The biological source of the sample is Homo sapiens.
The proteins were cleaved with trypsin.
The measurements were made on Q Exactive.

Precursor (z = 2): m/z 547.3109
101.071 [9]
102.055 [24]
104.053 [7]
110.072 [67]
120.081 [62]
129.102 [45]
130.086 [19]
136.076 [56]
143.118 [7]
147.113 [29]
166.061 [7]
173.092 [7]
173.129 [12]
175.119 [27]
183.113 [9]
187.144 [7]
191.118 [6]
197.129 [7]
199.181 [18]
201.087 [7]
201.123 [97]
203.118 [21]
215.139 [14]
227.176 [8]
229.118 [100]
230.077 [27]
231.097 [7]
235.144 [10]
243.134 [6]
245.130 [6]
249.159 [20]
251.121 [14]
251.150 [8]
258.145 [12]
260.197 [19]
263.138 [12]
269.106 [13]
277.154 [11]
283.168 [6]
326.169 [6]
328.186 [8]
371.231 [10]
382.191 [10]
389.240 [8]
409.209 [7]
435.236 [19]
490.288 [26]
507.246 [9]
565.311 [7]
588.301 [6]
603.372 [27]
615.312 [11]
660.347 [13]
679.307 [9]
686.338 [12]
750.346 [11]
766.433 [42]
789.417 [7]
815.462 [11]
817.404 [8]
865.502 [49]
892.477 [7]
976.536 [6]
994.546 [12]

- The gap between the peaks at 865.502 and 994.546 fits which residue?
  The spacing comes out at 129.044. That corresponds to glutamate (E), residue mass 129.043.

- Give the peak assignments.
  147.11 -> y1, 260.20 -> y2, 389.24 -> y3, 490.29 -> y4, 603.37 -> y5, 766.43 -> y6, 865.50 -> y7, 994.55 -> y8, 229.12 -> b2, 328.19 -> b3, 129.10 -> y1-H2O, 130.09 -> y1-NH3, 371.23 -> y3-H2O, 976.54 -> y8-H2O, 201.12 -> a2, 187.14 -> internal LT-CO, 197.13 -> internal LT-H2O, 215.14 -> internal LT, 231.10 -> internal TE, 235.14 -> internal VY-CO, 243.13 -> internal EL, 249.16 -> internal YL-CO, 263.14 -> internal VY, 277.15 -> internal YL, 507.25 -> internal YLTE, 102.06 -> E immonium, 136.08 -> Y immonium

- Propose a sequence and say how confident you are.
  VEVYLTELK
Chance of being right: 0.99

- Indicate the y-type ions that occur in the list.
  y1, y2, y3, y4, y5, y6, y7 and y8.